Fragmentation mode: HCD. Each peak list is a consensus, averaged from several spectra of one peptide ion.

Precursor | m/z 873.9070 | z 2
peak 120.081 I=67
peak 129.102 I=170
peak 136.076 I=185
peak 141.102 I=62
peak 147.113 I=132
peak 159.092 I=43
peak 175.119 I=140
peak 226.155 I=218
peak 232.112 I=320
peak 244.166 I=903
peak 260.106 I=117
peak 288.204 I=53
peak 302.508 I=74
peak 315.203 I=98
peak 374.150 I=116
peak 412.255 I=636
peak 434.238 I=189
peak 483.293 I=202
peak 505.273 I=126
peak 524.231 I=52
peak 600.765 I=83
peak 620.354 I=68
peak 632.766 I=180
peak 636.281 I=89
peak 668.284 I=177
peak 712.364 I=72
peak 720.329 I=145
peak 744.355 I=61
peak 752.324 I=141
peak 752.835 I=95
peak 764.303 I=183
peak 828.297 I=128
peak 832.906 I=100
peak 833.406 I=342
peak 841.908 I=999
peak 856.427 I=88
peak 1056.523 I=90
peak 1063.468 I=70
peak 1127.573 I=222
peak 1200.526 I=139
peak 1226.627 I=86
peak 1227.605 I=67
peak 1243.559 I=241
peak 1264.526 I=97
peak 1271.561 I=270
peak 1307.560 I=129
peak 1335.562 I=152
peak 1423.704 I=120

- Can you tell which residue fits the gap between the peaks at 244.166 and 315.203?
  The gap amounts to 71.037; the matching residue is alanine (A) at residue mass 71.037.

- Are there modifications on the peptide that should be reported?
  Yes. Present: carbamidomethylation on C1, oxidation on M4 and a sodium ion in place of a proton on D7.

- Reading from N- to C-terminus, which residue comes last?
  Lysine, written K.

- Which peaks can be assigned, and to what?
  147.11 y1 +K; 244.17 y2 +P; 315.20 y3 +A; 412.26 y4 +P; 483.29 y5 +A; 620.35 y6 +H; 1056.52 y9 +D(+21.98)LW; 1127.57 y10 +A; 1226.63 y11 +V; 744.36 y13++ +NM(+15.99); 260.11 b2 +C(+57.02)V; 374.15 b3 +N; 828.30 b7; 1264.53 b10 +LWH; 632.77 b10++; 1335.56 b11 +A; 668.28 b11++; 752.32 b13++ +PA; 129.10 y1-H2O; 226.16 y2-H2O; 1423.70 y13-CH4SO; 712.36 y13-CH4SO++; 764.30 b7-CH4SO; 1063.47 b9-CH4SO; 1200.53 b10-CH4SO; 1271.56 b11-CH4SO; 232.11 a2; 1307.56 a11; 841.91 parent-CH4SO++; 159.09 imm W; 752.84 b13++ isotope

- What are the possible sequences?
  C(+57.02)VNM(+15.99)VADLWHAPAPK + a sodium ion in place of a proton (+21.982 Da) (site open) - 0.99

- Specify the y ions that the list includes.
  y1, y2, y3, y4, y5, y6, y9, y10, y11 and y13.

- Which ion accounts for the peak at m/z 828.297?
  m/z 828.297 is b7: the first 7 residues (CVNMVAD), charge 1+.